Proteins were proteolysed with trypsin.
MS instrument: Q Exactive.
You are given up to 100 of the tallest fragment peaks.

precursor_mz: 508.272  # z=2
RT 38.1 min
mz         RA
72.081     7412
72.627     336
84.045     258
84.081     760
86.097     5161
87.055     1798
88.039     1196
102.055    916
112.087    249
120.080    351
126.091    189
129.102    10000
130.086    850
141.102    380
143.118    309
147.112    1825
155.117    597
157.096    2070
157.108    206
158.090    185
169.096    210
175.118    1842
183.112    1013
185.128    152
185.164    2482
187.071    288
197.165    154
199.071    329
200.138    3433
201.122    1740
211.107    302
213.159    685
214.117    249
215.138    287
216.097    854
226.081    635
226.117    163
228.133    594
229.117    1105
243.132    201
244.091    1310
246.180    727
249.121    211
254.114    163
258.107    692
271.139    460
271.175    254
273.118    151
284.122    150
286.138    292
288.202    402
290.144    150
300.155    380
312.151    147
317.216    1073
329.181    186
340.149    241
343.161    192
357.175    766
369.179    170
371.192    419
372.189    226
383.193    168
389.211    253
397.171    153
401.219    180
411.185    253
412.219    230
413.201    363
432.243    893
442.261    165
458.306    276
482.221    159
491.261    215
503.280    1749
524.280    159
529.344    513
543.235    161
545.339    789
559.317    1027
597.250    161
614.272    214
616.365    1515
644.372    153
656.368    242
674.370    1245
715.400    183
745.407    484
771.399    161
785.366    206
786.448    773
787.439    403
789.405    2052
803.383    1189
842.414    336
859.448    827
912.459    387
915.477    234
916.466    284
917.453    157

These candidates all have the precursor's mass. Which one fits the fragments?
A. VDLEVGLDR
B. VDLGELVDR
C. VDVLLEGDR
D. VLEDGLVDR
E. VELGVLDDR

VLEDGLVDR (D).

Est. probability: 0.99
Ion assignments: y1 175.118, y2 290.144, y3 389.211, y5 559.317, y7 803.383, y8 916.466, b2 213.159, y1-H2O 157.108, y1-NH3 158.090, y2-NH3 273.118, y3-NH3 372.189, y7-H2O 785.366, a2 185.164, DGL internal 286.138, imm(V) 72.081, imm(E-H2O) 84.045, imm(L/I) 86.097, imm(D) 88.039, imm(E) 102.055, imm(R-NH3) 112.087
Probably mixed in: VEAADLQLR [z=2] - b2 229.117, y2 288.202, b3 300.155, b4 371.192, y4 529.344, y5 644.372, y6 715.400, y8 915.477